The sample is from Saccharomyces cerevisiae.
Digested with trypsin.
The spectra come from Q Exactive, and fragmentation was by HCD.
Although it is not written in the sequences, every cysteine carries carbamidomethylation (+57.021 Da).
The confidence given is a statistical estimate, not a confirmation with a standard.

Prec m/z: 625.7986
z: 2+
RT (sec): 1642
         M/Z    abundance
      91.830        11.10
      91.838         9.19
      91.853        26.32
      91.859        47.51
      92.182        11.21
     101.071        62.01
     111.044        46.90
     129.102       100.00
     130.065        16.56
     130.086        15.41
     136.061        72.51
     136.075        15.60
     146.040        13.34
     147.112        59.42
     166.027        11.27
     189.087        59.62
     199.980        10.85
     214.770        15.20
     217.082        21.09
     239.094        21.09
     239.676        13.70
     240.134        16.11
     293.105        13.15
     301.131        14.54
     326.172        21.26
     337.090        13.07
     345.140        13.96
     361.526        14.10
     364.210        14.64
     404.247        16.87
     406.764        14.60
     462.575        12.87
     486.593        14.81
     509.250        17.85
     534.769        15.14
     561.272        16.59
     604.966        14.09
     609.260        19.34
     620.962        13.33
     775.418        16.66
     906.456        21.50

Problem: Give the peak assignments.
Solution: y1 +K at 147.112; y3 +KE at 404.247; y6 +ELE at 775.418; y7 +M at 906.456; b2 +SE at 217.082; b3 +Q at 345.140; y1-18 at 129.102; y1-17 at 130.086; y8-17^2 at 509.250; a2 at 189.087; Q immonium at 101.071

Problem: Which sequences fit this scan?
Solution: SEQMELEKEK
Posterior probability: 99%

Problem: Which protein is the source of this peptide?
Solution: Nucleolar complex protein 2 (NOC2, P39744), residues 166 to 175.

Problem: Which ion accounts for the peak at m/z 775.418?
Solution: The ion at m/z 775.418 is y6, corresponding to the last 6 residues (ELEKEK), charge 1+.

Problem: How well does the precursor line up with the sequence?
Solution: The theoretical value, m/z 625.8003, yields a relative error of -2.7 ppm.